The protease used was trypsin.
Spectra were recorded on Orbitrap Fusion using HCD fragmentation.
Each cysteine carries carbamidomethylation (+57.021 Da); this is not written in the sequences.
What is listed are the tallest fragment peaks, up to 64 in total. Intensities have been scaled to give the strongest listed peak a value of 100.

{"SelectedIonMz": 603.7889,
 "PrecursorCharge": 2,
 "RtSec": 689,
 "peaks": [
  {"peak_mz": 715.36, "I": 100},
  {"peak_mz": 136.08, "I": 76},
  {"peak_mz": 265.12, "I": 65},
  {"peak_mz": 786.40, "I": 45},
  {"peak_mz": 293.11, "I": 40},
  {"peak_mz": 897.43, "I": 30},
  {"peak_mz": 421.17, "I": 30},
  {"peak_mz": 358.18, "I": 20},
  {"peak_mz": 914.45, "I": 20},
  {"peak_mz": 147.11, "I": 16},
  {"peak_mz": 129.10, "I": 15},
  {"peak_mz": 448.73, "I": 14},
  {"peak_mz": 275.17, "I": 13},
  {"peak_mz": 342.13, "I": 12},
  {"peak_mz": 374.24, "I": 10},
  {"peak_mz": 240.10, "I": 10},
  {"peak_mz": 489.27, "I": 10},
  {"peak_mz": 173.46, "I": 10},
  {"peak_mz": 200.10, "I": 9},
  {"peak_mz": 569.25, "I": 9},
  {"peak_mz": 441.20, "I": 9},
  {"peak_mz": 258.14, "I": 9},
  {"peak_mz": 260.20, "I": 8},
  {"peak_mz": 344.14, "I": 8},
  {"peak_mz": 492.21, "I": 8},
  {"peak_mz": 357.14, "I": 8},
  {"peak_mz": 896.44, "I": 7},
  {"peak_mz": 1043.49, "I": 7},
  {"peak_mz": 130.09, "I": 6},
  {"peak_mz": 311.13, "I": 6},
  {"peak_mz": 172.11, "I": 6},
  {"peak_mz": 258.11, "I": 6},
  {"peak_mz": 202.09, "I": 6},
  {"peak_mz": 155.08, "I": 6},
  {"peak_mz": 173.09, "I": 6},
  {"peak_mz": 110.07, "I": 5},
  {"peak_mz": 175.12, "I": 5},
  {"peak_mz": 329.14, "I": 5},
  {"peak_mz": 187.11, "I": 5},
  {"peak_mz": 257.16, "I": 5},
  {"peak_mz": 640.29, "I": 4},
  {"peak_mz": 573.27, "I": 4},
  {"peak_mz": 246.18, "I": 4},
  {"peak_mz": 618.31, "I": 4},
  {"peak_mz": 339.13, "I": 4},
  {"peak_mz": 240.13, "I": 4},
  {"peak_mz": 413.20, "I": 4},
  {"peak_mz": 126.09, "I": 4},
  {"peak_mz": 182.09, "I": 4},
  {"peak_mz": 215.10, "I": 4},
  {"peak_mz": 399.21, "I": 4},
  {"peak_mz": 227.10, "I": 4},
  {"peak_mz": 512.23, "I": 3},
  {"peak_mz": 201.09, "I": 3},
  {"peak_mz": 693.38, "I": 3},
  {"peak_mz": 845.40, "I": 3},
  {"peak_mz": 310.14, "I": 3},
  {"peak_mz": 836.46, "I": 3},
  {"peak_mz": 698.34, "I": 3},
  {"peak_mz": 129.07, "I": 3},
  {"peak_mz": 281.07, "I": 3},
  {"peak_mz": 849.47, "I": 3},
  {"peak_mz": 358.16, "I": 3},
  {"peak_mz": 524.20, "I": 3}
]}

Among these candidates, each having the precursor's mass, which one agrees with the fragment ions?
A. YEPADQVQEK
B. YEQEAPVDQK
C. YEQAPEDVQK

Candidate C.

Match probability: 90%
Ions assigned:
715.36: y6+
136.08: Imm-Y
265.12: a2+
786.40: y7+
293.11: b2+
897.43: y8-NH3+
421.17: b3+
358.18: y6++
914.45: y8+
147.11: y1+
129.10: y1-H2O+
448.73: y8-H2O++
275.17: y2+
342.13: internal-PED
374.24: y3+
240.10: internal-EQ-H2O
489.27: y4+
200.10: internal-QA
569.25: internal-PEDVQ
441.20: internal-PEDV
258.14: y2-NH3+
344.14: internal-EDV
492.21: b4+
896.44: y8-H2O+
1043.49: y9+
130.09: y1-NH3+
311.13: internal-EQA-H2O
172.11: internal-QA-CO
258.11: internal-EQ
329.14: internal-EQA
187.11: internal-DV-CO
257.16: y2-H2O+
618.31: y5+
215.10: internal-DV
227.10: internal-PE
698.34: y6-NH3+